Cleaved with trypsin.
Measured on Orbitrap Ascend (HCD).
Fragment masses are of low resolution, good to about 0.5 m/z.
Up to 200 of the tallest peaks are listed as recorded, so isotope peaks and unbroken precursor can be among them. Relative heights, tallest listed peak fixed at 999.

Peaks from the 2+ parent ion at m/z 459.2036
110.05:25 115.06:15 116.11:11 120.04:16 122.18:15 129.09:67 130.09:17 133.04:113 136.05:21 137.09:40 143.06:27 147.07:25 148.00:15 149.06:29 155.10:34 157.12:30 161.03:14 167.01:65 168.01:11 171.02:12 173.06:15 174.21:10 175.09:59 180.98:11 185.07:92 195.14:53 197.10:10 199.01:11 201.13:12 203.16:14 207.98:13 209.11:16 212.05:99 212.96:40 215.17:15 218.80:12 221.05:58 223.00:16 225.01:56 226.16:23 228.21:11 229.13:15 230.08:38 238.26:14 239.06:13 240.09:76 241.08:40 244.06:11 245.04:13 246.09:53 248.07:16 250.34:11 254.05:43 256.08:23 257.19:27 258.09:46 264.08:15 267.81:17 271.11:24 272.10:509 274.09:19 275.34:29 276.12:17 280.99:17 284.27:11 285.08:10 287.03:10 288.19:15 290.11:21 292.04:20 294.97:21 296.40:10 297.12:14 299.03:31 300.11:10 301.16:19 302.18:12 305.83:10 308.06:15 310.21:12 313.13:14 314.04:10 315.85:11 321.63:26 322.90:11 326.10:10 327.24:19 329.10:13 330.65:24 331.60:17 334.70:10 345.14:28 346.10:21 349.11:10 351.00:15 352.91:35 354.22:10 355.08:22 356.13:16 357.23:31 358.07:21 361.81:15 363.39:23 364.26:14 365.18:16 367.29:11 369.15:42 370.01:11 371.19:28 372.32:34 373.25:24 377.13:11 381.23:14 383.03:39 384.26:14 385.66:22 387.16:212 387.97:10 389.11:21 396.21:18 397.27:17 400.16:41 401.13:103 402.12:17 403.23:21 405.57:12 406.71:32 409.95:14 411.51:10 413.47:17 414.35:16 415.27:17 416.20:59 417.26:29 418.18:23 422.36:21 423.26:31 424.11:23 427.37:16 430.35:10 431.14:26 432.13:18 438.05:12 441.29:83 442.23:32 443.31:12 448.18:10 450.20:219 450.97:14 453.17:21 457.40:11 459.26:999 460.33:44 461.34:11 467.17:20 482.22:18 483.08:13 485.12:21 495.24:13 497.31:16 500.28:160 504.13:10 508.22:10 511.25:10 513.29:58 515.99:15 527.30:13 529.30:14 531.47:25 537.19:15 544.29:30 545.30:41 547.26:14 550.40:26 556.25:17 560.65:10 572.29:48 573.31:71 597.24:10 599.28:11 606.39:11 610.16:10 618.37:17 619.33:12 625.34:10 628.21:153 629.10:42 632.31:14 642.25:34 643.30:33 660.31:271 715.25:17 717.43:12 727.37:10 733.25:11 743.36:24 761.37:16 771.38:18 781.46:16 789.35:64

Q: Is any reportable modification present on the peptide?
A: Yes, the peptide carries carbamidomethylation on C3 and a heavy SILAC label on R7.

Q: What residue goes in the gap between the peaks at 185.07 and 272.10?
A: Taking the difference yields 87.03, in agreement with serine (S), residue mass 87.03.

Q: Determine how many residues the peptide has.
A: Residue count: 7.

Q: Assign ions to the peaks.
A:
mz,ion
185.07,y1
272.10,y2
387.16,y3
500.28,y4
660.31,y5
789.35,y6
258.09,b2
733.25,b6
254.05,y2-18
369.15,y3-18
240.09,b2-18
400.16,b3-18
401.13,b3-17
513.29,b4-18
628.21,b5-18
230.08,a2
450.20,precursor-18^2+
370.01,y3-18 isotope
387.97,y3 isotope
402.12,b3-17 isotope
629.10,b5-18 isotope

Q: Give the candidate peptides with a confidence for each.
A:
- QEC(cam)LDSR(+10) (prob. 0.99)

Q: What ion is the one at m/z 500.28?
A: The peak at m/z 500.28 is y4: the last 4 residues (LDSR), charge 1+.

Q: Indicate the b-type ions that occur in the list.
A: b2 and b6.